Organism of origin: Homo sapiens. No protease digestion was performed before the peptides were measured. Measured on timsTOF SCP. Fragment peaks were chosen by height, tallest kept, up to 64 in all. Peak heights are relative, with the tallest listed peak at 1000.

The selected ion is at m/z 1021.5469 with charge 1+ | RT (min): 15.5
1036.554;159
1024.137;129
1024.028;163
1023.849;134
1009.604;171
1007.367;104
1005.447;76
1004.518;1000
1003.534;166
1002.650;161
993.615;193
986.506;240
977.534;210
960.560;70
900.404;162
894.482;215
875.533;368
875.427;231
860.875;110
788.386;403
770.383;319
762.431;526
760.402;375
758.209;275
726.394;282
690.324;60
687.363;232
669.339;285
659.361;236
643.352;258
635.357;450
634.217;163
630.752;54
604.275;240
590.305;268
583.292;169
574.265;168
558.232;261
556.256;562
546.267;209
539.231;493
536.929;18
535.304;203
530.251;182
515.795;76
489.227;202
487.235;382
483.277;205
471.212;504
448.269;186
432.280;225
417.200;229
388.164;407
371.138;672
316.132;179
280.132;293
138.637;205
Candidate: QMQVSLTSK - confident, 99%
Modifications: none
Cleavages seen: 7 of 8
Observed mass: 1020.540 Da
Labelled peaks:
- prec-NH3, 1004.518
- b5-H2O, 556.256
- y7, 762.431
- b3, 388.164
- b7, 788.386
- b4, 487.235
- a7, 760.402
- b7-H2O, 770.383
- b6-H2O, 669.339
- a6, 659.361
- b6, 687.363
- b8, 875.427
- a5, 546.267
- y5, 535.304
- y4, 448.269
- b5, 574.265
- prec-H2O, 1003.534